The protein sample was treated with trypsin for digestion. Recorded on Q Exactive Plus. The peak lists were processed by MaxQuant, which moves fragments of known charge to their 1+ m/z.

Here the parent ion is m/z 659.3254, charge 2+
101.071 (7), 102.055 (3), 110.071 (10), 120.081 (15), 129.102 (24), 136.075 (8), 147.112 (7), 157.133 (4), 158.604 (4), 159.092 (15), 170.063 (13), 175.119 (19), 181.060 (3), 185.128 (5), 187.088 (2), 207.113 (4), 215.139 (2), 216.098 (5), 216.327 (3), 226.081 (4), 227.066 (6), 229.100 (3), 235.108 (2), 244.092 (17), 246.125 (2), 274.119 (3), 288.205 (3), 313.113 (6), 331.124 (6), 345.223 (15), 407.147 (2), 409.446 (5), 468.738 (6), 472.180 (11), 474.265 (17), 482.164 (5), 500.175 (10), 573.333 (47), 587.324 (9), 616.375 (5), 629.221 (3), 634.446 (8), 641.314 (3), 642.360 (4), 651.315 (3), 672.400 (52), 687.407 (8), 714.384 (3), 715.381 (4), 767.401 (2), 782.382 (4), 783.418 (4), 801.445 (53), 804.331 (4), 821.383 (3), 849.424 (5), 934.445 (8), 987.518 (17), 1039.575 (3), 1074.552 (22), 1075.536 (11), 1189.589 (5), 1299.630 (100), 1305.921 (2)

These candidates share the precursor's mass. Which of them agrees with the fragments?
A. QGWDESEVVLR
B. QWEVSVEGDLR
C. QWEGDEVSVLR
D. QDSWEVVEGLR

Answer: D, QDSWEVVEGLR. Count of matched b and y ions: 3 for A, 3 for B, 3 for C and 12 for D.

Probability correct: 99%
Assigned peaks:
mz,ion
101.071,a1
102.055,imm(E)
159.092,imm(W)
175.119,y1
216.098,a2
226.081,b2-H2O
227.066,b2-NH3
244.092,b2
246.125,int. SW-CO
274.119,int. SW
288.205,y2
313.113,b3-H2O
331.124,b3
345.223,y3
474.265,y4
500.175,b4-NH3
573.333,y5
629.221,b5-NH3
672.400,y6
801.445,y7
987.518,y8
1074.552,y9
1189.589,y10